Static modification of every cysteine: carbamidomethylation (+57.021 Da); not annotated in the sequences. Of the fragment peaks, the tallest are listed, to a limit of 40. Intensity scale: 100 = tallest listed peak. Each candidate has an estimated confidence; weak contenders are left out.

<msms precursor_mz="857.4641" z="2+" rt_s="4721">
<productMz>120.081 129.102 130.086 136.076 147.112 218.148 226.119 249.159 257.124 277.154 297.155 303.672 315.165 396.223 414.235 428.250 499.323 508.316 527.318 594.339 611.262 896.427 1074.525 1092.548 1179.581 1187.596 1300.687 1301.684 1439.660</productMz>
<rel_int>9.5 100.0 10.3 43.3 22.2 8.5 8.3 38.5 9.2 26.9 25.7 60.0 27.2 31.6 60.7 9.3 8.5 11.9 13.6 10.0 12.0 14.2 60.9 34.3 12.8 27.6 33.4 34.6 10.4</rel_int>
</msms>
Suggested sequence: ADKVLIGGGMTYTFLK - fairly high, 90%
PTMs: none | Formula: C79H128N18O22S | Theoretical neutral mass: 1712.9171 Da | Explained intensity: 67% | Cleavages seen: 6 of 15 | Source protein: Phosphoglycerate kinase (pgk, Q8DVV2) | Protein positions: 219-234 | Residues the ladder does not order: A1-K3, G7-Y12, T13-L15
Fragment annotation: 129.102 = y1-H2O, 1074.525 = y10, 414.235 = b4, 136.076 = imm Y, 1301.684 = y12 13C, 1300.687 = y12, 396.223 = b4-H2O, 1187.596 = y11, 315.165 = b3, 297.155 = b3-H2O, 147.112 = y1, 527.318 = b5, 508.316 = y4, 130.086 = y1-NH3, 120.081 = imm F, 499.323 = a5
Probably mixed in: IYMESPVTAIDYDAK (2+, m/z 858.41): 218.148 = y2, 277.154 = b2, 611.262 = y5, 896.427 = y8, 1092.548 = y10, 1179.581 = y11, 1439.660 = y13

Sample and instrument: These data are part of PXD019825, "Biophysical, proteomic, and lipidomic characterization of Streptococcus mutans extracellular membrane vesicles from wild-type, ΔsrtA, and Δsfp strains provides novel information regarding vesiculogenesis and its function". Taxon: Streptococcus mutans serotype C. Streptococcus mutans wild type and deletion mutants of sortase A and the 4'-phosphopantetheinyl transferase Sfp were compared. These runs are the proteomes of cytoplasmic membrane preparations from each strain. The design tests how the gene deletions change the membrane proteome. Sample details: material: cytoplasmic membrane; medium: Terleckyj defined medium; genotype: wild type. Digestion protease: trypsin. Data were collected on Q Exactive HF.